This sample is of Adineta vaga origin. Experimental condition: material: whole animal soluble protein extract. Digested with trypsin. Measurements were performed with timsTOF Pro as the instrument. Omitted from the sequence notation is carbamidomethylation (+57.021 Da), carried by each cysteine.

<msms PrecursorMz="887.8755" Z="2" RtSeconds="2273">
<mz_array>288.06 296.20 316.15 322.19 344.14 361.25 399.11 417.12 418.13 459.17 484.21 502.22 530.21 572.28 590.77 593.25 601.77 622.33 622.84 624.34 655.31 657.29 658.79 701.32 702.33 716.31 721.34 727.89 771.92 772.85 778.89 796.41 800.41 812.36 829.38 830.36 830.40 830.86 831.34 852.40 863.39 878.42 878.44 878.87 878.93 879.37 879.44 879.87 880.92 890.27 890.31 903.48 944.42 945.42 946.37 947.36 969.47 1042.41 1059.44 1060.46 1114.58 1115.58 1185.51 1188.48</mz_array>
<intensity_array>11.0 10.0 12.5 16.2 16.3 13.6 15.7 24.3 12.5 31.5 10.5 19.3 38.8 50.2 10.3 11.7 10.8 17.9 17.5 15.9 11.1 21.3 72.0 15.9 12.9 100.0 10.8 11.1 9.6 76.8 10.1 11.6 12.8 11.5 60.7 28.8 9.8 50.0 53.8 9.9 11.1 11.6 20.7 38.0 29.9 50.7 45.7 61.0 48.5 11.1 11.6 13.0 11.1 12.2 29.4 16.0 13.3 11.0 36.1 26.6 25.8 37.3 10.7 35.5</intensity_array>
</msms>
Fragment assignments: b6 = 716.31, y12^2+ = 772.85, y10^2+ = 658.79, parent-NH3^2+ isotope = 879.87, y6 = 829.38, b7 = 831.34, parent-NH3^2+ = 879.37, y4 = 572.28, y13^2+ isotope = 830.86, y8^2+ = 530.21, parent-H2O^2+ = 878.87, y8 = 1059.44, y9 = 1188.48, b4 = 459.17, b8 = 946.37, y13^2+ = 830.36, b3 = 344.14, y2 = 322.19, y5 = 701.32, a3 = 316.15, y7 isotope = 945.42, y6-NH3 = 812.36, y7 = 944.42, y8-NH3 = 1042.41
Leading candidate: DDIDKEDDQESYFR
Conf.: confident, 99%
Mods: none | Mass error: +2.0 ppm | Cleavages seen: 11 of 13 | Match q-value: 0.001 | Residues the ladder does not order: S11-Y12, F13-R14